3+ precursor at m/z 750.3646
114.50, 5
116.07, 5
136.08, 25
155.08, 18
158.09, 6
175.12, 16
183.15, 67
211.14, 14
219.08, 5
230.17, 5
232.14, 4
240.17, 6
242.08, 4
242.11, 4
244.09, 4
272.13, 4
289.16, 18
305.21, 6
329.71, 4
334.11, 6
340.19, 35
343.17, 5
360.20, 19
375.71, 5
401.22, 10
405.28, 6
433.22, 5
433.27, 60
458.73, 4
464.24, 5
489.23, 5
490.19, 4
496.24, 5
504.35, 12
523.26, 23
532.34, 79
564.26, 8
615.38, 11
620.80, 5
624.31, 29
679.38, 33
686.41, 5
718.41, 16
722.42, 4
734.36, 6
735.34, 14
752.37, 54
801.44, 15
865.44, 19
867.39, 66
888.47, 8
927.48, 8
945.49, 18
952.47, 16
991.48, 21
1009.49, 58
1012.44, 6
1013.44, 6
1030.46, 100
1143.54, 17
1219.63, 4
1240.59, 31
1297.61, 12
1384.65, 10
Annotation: y1 +R = 175.12; y2 +G = 232.14; y3 +G = 289.16; y4 +A = 360.20; y5 +Y = 523.26; y6 +T = 624.31; y7 +Q = 752.37; y8 +D = 867.39; y9 +Y = 1030.46; y10 +I = 1143.54; y11 +P = 1240.59; y11++ = 620.80; y12 +G = 1297.61; y13 +S = 1384.65; b1 +[+304.2071]-Q = 433.27; b2 +V = 532.34; b3 +M[+15.9949] = 679.38; b5 +AD = 865.44; b6 +S = 952.47; b7 +G = 1009.49; b9 +PI = 1219.63; y1-NH3 = 158.09; y3-NH3 = 272.13; y4-NH3 = 343.17; y7-H2O = 734.36; y7-NH3 = 735.34; y9-H2O = 1012.44; y9-NH3 = 1013.44; b3-CH4SO = 615.38; b4-CH4SO = 686.41; b5-CH4SO = 801.44; b6-CH4SO = 888.47; b7-CH4SO = 945.49; b7-H2O = 991.48; a1 = 405.28; a2 = 504.35; internal-GP = 155.08; internal-PI-CO = 183.15; internal-PI = 211.14; internal-M[+15.9949]A = 219.08; internal-SGP = 242.11; internal-DQ = 244.09; internal-M[+15.9949]AD = 334.11; internal-PIYD = 489.23; immonium Y = 136.08; cleaved tag = 305.21
Peptide candidates:
#1 [+304.2071]-QVM[+15.9949]ADSGPIYDQTYAGGR, 0.99
Mass error: -1.6 ppm
Explained intensity: 88%
Bonds covered: 16 of 17
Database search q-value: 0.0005
Species: Homo sapiens
Neutral mass: 2248.072 Da
Residues the ladder does not order: A4-D5

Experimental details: organism=Homo sapiens. The protease here was trypsin. These are HCD spectra acquired on Orbitrap Exploris 480.